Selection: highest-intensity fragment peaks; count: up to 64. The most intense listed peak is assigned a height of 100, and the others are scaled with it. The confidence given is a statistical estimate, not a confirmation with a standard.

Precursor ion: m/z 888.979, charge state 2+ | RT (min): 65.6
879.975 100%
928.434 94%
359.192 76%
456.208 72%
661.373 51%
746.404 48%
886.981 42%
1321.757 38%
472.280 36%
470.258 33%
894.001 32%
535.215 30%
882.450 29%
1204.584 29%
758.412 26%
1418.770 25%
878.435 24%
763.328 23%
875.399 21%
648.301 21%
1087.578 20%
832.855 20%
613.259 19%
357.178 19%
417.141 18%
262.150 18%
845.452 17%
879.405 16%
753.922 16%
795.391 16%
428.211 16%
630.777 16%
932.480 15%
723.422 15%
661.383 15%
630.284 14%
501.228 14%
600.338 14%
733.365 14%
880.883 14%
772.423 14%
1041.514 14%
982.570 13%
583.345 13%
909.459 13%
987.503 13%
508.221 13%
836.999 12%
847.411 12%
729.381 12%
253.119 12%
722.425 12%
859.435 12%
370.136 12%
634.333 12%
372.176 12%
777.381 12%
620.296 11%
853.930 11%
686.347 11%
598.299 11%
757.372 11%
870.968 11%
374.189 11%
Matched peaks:
- 359.192: y3 +PDK
- 472.280: y4 +I
- 722.425: y6 +HI
- 982.570: y8 +FI
- 1321.757: y11 +PEL
- 661.383: y11^2
- 753.922: y13^2 +GQ
- 456.208: b4
- 795.391: b7 +PEL
- 1418.770: b12
- 758.412: b13^2 +P
- 253.119: b2-18
- 777.381: b7-18
- 879.975: precursor-18^2
- 600.338: int(PELFI)
Proposed sequence: (+42.01)-LDGQPELFIHIIPDK
Reliability: strong
Modifications: acetylation on the N-terminus

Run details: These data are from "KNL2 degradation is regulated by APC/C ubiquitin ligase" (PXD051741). Source species: Arabidopsis thaliana. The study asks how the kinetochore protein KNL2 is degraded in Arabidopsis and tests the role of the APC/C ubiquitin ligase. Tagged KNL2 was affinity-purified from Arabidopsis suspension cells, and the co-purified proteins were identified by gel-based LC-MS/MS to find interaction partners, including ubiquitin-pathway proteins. Recorded for this sample: extract: IgG bead affinity purification, in-gel tryptic digest. Digestion: trypsin. Spectra were acquired on maXis.